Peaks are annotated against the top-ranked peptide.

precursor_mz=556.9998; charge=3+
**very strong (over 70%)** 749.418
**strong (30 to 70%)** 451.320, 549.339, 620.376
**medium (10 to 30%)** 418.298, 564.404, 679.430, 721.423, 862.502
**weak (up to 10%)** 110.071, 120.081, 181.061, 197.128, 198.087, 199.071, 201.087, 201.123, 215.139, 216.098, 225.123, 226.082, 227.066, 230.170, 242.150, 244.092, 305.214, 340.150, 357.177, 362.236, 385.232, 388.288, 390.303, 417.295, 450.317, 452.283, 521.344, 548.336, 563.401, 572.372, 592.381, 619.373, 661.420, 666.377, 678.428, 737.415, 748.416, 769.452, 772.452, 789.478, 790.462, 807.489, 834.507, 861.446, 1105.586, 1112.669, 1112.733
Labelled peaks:
- 451.32: y1
- 564.40: y2
- 679.43: y3
- 807.49: y4
- 418.30: b1
- 549.34: b2
- 620.38: b3
- 749.42: b4
- 862.50: b5
- 1105.59: b7
- 661.42: y3-H2O
- 789.48: y4-H2O
- 790.46: y4-NH3
- 390.30: a1
- 521.34: a2
- 592.38: a3
- 721.42: a4
- 834.51: a5
- 201.09: internal-AE
- 216.10: internal-QD-CO
- 242.15: internal-IQ
- 244.09: internal-QD
- 357.18: internal-IQD
- 305.21: cleaved tag
ID: [TMTpro]-LMAEIQDLK[TMTpro] - almost certain
Elemental formula: C62[13C]14H131N13[15N]4O21S
Precursor mass error: -0.1 ppm
Matched intensity: 86%
Bonds covered: 8 of 8
Source protein: THO complex subunit 5 homolog (Thoc5, Q8BKT7)
Location: 65-73
Organism: Mus musculus
Residues whose order the peaks leave open: none

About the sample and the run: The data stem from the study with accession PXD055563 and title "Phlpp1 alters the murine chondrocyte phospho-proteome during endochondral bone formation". Sampled organism(s): Mus musculus. The study asks whether the phosphatases Phlpp1 and Phlpp2 regulate endochondral ossification and how their loss changes chondrocyte signaling. Chondrocytes from wild type, Phlpp1-/-, Phlpp2-/- and Phlpp1/2 double knockout mice were profiled by TMTpro-multiplexed total and phospho-proteomics, alongside transcriptomics. Recorded for this sample: material: chondrocytes; extract: total protein (unenriched); fraction: 09. Cleaved with trypsin. Analysis was carried out on Orbitrap Fusion Lumos.